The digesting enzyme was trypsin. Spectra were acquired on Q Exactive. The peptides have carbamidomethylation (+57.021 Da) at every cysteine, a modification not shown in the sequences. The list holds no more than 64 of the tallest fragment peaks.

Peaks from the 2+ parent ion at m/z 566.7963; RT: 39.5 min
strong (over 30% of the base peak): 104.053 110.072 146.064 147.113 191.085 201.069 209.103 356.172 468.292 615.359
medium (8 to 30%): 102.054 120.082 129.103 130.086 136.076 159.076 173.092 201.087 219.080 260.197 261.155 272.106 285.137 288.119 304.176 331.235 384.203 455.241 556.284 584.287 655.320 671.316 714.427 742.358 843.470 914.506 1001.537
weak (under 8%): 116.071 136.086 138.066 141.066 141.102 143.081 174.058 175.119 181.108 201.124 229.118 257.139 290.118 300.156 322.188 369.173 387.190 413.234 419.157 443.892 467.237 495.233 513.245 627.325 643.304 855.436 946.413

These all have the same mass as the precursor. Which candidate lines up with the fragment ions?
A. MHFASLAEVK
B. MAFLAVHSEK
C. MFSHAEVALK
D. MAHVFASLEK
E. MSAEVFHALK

E, that is, MSAEVFHALK.

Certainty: very strong
Peaks accounted for:
immonium E 102.054
immonium M 104.053
immonium H 110.072
immonium F 120.082
y1-H2O+ 129.103
y1-NH3+ 130.086
internal SA-H2O 141.066
y1+ 147.113
internal SA 159.076
internal AE-CO 173.092
internal HA-CO 181.108
a2+ 191.085
b2-H2O+ 201.069
internal AE 201.087
internal EV-CO 201.124
internal HA 209.103
b2+ 219.080
internal EV 229.118
y2+ 260.197
b3-H2O+ 272.106
internal SAE 288.119
b3+ 290.118
internal AEV 300.156
internal HAL 322.188
y3+ 331.235
internal FHA 356.172
internal VFH 384.203
y7-H2O++ 413.234
b4+ 419.157
internal VFHA 455.241
y4+ 468.292
internal EVFH 513.245
y5+ 615.359
y6+ 714.427
y7+ 843.470
y8+ 914.506
y9+ 1001.537